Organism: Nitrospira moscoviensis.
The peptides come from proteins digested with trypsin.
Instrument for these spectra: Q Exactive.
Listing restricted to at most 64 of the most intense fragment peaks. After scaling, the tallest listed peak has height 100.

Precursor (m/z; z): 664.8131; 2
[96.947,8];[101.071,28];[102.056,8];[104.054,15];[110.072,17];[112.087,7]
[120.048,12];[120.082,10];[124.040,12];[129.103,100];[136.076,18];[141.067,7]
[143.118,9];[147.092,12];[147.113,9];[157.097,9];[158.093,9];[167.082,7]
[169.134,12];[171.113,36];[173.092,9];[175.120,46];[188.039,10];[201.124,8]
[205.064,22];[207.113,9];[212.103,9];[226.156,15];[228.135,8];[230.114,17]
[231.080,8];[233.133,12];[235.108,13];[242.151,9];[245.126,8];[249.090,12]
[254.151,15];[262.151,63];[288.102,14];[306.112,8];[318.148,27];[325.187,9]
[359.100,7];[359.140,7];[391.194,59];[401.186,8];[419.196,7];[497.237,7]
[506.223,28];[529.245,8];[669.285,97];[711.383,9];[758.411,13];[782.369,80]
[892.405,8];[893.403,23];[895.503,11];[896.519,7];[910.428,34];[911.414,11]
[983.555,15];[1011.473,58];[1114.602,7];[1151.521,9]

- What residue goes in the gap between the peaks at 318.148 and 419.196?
  gap=101.048; residue=threonine (T); residue mass=101.048

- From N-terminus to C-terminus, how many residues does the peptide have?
  11 residues long.

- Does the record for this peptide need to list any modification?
  Yes. What should be reported: oxidation on M3.

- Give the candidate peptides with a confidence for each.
    LGM[+15.9949]TQIYDESR	firm, 99%

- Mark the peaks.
  175.120 [y1+], 262.151 [y2+], 391.194 [y3+], 506.223 [y4+], 669.285 [y5+], 782.369 [y6+], 910.428 [y7+], 1011.473 [y8+], 171.113 [b2+], 318.148 [b3+], 419.196 [b4+], 158.093 [y1-NH3+], 245.126 [y2-NH3+], 893.403 [y7-NH3+], 497.237 [y8-H2O++], 254.151 [b3-CH4SO+], 401.186 [b4-H2O+], 529.245 [b5-H2O+], 143.118 [a2+], 205.064 [int(GM[+15.9949])], 212.103 [int(TQ-H2O)], 230.114 [int(TQ)], 231.080 [int(M[+15.9949]T-H2O)], 242.151 [int(QI)], 249.090 [int(M[+15.9949]T)], 288.102 [int(GM[+15.9949]T-H2O)], 306.112 [int(GM[+15.9949]T)], 101.071 [immonium Q], 102.056 [immonium E], 104.054 [immonium M], 112.087 [immonium R-NH3], 136.076 [immonium Y]